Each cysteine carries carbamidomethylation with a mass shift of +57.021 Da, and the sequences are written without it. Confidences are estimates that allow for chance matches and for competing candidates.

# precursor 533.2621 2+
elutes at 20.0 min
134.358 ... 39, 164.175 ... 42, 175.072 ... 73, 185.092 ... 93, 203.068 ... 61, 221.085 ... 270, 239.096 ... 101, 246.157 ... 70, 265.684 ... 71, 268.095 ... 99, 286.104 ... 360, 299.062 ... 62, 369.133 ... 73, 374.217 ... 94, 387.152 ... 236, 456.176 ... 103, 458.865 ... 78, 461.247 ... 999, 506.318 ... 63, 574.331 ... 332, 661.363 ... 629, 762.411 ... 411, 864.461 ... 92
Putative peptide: N[+0.9840]STTSISQAR [99%]
Chemical formula: C41H72N14O19
Calculated monoisotopic mass: 1064.5098 Da
Mass error: -0.2 ppm
Share of listed intensity explained: 73%
Cleavages seen: 7 of 9
Organism: Homo sapiens
Residues whose order the peaks leave open: N1-S2, A9-R10
Identified fragments:
134.358 ... 39 "unassigned", 164.175 ... 42 "unassigned", 175.072 ... 73 "a2", 185.092 ... 93 "unassigned", 203.068 ... 61 "b2", 221.085 ... 270 "unassigned", 239.096 ... 101 "unassigned", 246.157 ... 70 "y2", 265.684 ... 71 "unassigned", 268.095 ... 99 "unassigned", 286.104 ... 360 "b3-H2O", 299.062 ... 62 "unassigned", 369.133 ... 73 "unassigned", 374.217 ... 94 "y3", 387.152 ... 236 "b4-H2O", 456.176 ... 103 "unassigned", 458.865 ... 78 "unassigned", 461.247 ... 999 "y4", 506.318 ... 63 "unassigned", 574.331 ... 332 "y5", 661.363 ... 629 "y6", 762.411 ... 411 "y7", 864.461 ... 92 "unassigned"

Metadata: The biological material was derived from Homo sapiens. Peptide fragmentation: HCD.